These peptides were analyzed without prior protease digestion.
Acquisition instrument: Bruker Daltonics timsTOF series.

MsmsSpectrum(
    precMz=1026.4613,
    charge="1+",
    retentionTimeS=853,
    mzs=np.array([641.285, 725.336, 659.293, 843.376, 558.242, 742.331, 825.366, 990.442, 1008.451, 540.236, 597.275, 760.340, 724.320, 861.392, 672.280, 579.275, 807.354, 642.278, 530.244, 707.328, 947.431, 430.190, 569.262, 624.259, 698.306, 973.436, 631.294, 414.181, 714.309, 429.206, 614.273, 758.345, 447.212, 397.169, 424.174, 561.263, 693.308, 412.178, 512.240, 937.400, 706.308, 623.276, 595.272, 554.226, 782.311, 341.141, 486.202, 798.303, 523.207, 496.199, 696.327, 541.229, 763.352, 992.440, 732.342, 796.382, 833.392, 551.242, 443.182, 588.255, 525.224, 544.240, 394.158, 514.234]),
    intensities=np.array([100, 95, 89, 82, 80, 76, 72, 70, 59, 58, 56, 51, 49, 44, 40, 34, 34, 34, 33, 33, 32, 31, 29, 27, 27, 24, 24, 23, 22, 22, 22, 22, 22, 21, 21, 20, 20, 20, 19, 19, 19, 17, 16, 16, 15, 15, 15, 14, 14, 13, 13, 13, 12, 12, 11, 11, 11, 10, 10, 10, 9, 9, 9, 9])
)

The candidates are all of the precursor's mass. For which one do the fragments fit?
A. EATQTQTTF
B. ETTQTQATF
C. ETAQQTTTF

C, which is ETAQQTTTF.

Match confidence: very high, 99%
Assignments: y5+ = 597.275 | y6+ = 725.336 | y7+ = 796.382 | b4+ = 430.190 | b5+ = 558.242 | b6+ = 659.293 | b7+ = 760.340 | b8+ = 861.392 | y5-H2O+ = 579.275 | y6-H2O+ = 707.328 | b4-H2O+ = 412.178 | b5-H2O+ = 540.236 | b5-NH3+ = 541.229 | b6-H2O+ = 641.285 | b6-NH3+ = 642.278 | b7-H2O+ = 742.331 | b8-H2O+ = 843.376 | a5+ = 530.244 | a6+ = 631.294 | a7+ = 732.342 | a8+ = 833.392 | prec-H2O+ = 1008.451 | internal TAQQ = 429.206